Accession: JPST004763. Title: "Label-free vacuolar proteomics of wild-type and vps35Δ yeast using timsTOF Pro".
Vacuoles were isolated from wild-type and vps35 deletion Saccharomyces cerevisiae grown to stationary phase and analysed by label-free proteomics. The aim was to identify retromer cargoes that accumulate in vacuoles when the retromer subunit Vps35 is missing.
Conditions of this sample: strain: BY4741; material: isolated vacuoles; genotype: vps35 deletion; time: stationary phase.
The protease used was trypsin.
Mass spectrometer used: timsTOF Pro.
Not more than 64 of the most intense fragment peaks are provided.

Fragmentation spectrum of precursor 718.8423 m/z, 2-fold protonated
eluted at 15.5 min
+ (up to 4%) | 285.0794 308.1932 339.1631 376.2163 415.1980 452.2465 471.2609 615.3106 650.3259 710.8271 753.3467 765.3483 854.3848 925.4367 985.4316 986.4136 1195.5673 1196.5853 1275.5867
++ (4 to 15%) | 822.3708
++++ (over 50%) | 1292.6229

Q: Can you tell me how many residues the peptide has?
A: Number of residues: 13.

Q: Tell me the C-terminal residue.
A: Residue: arginine (R).

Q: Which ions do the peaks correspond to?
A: y5 (650.3259), y6 +D (765.3483), y7 +G (822.3708), y8 +Y (985.4316), y10 +PL (1195.5673), y11 +P (1292.6229), b4 (339.1631), b5 +L (452.2465), b6 +Y (615.3106), y11-NH3 (1275.5867), internal PPL (308.1932), internal PPLY (471.2609)

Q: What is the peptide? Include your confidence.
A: GSPPLYGDFEAQR (0.99)

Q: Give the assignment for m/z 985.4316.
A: m/z 985.4316 corresponds to y8, i.e. the last 8 residues (YGDFEAQR), charge 1+.

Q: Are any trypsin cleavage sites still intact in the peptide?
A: None present.

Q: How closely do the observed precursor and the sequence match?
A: Error -2.2 ppm vs. calculated m/z 718.8439.

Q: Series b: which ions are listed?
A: b4, b5 and b6.